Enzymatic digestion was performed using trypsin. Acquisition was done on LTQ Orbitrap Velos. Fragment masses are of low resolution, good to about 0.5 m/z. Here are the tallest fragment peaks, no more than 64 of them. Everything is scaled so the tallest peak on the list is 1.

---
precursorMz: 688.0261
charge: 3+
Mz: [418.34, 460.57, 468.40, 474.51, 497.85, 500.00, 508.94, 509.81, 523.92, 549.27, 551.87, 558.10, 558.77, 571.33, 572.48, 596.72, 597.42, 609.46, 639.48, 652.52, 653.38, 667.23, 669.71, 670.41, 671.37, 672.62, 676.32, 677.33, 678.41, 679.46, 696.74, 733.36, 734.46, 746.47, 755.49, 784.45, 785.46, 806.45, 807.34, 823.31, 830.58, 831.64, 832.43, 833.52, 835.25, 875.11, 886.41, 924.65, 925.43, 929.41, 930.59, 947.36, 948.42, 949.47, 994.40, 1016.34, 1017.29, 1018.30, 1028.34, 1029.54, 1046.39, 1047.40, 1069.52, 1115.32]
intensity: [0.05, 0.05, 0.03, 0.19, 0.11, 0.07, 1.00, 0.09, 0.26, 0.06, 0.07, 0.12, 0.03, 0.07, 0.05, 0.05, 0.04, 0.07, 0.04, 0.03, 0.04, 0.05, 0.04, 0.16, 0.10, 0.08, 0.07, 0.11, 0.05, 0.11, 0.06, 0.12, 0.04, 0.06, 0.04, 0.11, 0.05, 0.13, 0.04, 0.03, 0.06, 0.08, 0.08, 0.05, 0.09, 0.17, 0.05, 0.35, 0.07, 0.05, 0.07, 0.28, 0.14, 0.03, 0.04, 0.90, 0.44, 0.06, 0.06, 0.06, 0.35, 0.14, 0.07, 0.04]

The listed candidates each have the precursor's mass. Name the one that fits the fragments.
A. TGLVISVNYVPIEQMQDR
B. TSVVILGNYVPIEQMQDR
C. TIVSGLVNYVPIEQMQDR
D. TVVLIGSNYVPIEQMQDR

Option C. Ion types: b and y; matched: 17 for A, 16 for B, 20 for C and 15 for D.

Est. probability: 99%
Annotation: 508.94 -> y8++, 1016.34 -> y8, 1017.29 -> y8 13C, 924.65 -> y16++, 1046.39 -> b10, 947.36 -> b9, 523.92 -> b10++, 474.51 -> b9++, 875.11 -> y15++, 670.41 -> b7, 1047.40 -> b10 13C, 948.42 -> b9 13C, 806.45 -> y6, 558.10 -> y9++, 677.33 -> y5, 784.45 -> b8, 831.64 -> y14++, 571.33 -> b6, 746.47 -> y12++, 549.27 -> y4, 678.41 -> y5 13C, 418.34 -> y3, 785.46 -> b8 13C, 807.34 -> y6 13C